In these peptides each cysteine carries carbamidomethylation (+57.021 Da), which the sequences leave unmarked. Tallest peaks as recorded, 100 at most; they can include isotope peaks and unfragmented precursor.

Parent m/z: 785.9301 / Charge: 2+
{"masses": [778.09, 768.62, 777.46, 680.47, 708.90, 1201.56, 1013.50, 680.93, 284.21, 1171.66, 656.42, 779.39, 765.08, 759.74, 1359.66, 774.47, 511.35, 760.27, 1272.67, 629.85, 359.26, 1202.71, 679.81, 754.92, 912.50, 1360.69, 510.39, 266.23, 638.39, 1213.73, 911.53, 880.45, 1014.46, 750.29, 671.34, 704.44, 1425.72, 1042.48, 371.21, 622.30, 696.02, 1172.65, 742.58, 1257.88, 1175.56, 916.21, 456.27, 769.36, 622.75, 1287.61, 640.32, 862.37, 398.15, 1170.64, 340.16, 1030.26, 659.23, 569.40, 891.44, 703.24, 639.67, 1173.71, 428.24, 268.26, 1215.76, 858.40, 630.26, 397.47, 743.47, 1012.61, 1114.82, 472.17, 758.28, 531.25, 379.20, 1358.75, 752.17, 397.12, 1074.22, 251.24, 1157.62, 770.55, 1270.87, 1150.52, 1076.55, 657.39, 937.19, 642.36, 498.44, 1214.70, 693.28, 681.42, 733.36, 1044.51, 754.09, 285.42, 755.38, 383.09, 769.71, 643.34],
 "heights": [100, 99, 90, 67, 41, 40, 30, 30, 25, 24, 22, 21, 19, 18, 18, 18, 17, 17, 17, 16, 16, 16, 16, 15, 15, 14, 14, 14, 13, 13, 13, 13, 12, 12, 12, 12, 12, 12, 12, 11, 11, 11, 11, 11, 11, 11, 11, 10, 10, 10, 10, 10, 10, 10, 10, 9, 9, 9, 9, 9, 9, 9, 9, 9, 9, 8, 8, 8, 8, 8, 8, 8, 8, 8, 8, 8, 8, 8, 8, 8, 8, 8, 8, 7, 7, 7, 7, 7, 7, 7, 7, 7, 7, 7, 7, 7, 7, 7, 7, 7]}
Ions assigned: y2 +HK (284.21) | y3 +I (397.47) | y4 +L (510.39) | y5 +Q (638.39) | y7 +CL (911.53) | y7^2 (456.27) | y8 +T (1012.61) | y10 +GT (1170.64) | y12 +TS (1358.75) | b12 (1287.61) | y2-H2O (266.23) | y3-H2O (379.20) | y6-H2O (733.36) | b4-H2O (383.09) | b7-H2O (642.36) | b10-NH3 (1044.51) | b11-NH3 (1157.62) | b12-NH3 (1270.87) | a6 (531.25)
First choice: VLTSGTTCLQLIHK (prob. 0.99)
Molecular formula: C68H119N19O21S; Theoretical neutral mass: 1569.8549 Da; Mass error: -5.9 ppm; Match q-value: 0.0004; Source protein: DUF6815 domain-containing protein (AB1Y20_023403, A0AB34JDR4); Organism: Prymnesium parvum; Order not fixed by the main ion series: V1-L2, T3-S4, G5-T6, C8-L9, H13-K14

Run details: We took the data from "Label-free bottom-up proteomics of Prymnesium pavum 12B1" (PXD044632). Taxon: Prymnesium parvum. Experimental condition: strain: 12B1; material: lyophilized cell pellet; extract: tryptic peptides (urea/SDS lysate). Digestion: trypsin. Acquired on Orbitrap Fusion with CID. Fragment tolerance: 0.5 m/z.